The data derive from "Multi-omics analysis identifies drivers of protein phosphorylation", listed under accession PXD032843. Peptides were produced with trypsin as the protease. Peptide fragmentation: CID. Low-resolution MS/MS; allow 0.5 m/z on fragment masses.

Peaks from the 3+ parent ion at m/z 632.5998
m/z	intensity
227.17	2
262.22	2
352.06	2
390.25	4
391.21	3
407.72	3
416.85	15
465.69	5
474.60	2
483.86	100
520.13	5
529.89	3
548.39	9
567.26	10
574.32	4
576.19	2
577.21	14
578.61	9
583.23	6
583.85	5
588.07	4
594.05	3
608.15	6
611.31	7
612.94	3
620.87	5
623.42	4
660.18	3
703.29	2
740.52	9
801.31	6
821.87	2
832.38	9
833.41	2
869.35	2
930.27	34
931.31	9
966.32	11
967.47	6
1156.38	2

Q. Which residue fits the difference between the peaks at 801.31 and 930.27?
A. The spacing of 128.96 matches glutamate (E), whose residue mass is 129.04.

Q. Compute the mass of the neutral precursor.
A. Neutral mass: 1894.778 Da; formula: (m/z − 1.00728) × 3.

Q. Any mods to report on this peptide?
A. Yes, the peptide has a TMTpro tag on the N-terminus and phosphorylation on S2.

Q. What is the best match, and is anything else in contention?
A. [TMTpro]-AS[Phospho]EEEPEYGEESR 99%

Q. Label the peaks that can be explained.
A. 262.22 is y2 +SR, 520.13 is y4 +EE, 577.21 is y5 +G, 869.35 is y7 +EY, 966.32 is y8 +P, 483.86 is y8^2, 548.39 is y9^2 +E, 612.94 is y10^2 +E, 801.31 is b4, 930.27 is b5 +E, 1156.38 is b7 +PE, 578.61 is b7^2, 660.18 is b8^2 +Y, 474.60 is y8-H2O^2, 574.32 is b3-H3PO4, 703.29 is b4-H3PO4, 832.38 is b5-H3PO4, 416.85 is b5-H3PO4^2, 529.89 is b7-H3PO4^2, 611.31 is b8-H3PO4^2, 833.41 is b5-H3PO4 13C, 931.31 is b5 13C, 967.47 is y8 13C

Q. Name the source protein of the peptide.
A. Secretogranin-1 (Chgb, P16014), residues 341 to 353.

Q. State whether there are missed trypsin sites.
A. It has none.